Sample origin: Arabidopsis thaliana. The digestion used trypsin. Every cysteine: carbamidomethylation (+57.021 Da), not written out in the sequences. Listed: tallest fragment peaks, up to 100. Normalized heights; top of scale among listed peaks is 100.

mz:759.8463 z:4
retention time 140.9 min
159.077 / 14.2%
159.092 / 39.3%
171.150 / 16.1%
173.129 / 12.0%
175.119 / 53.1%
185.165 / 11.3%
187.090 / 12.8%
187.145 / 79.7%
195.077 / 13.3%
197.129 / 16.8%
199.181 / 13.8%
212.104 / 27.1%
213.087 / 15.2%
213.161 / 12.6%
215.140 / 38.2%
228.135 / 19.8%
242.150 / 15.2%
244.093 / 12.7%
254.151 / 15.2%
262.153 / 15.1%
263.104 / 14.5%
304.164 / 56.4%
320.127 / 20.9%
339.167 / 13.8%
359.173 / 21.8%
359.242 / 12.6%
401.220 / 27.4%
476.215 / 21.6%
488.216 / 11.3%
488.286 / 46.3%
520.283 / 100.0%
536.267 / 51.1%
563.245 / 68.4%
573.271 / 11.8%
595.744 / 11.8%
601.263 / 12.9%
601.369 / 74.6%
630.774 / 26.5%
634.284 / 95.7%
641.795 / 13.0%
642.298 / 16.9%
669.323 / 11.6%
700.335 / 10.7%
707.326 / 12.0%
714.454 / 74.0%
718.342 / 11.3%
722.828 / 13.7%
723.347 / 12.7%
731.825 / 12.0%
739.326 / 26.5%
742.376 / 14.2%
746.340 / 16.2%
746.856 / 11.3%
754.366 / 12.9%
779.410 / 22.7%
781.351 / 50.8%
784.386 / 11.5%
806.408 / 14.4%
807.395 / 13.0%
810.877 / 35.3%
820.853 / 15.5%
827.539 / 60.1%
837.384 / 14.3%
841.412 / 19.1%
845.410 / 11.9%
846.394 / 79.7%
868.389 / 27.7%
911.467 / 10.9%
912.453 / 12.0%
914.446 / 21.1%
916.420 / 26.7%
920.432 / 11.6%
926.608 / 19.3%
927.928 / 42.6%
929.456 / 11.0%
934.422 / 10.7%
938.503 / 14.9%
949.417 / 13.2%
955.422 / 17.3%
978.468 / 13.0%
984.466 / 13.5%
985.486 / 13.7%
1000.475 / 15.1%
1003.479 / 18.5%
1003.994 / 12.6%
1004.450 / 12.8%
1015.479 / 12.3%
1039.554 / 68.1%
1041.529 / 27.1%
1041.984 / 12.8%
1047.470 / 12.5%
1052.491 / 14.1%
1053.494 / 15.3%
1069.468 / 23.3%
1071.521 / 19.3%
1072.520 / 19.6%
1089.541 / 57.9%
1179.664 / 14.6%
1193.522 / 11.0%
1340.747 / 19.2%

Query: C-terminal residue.
R, arginine.

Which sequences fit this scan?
{"TIWVGDLHHWMDEAYLNSSFASGDER": "99%"}

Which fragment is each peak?
m/z 175.119: y1
m/z 304.164: y2
m/z 476.215: y4
m/z 563.245: y5
m/z 634.284: y6
m/z 781.351: y7
m/z 868.389: y8
m/z 955.422: y9
m/z 1069.468: y10
m/z 215.140: b2
m/z 401.220: b3
m/z 746.340: b12++
m/z 810.877: b13++
m/z 846.394: b14++
m/z 927.928: b15++
m/z 984.466: b16++
m/z 197.129: b2-H2O
m/z 1041.529: b9-H2O
m/z 837.384: b14-H2O++
m/z 1193.522: b20-NH3++
m/z 187.145: a2
m/z 159.092: imm W

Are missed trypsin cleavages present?
Zero.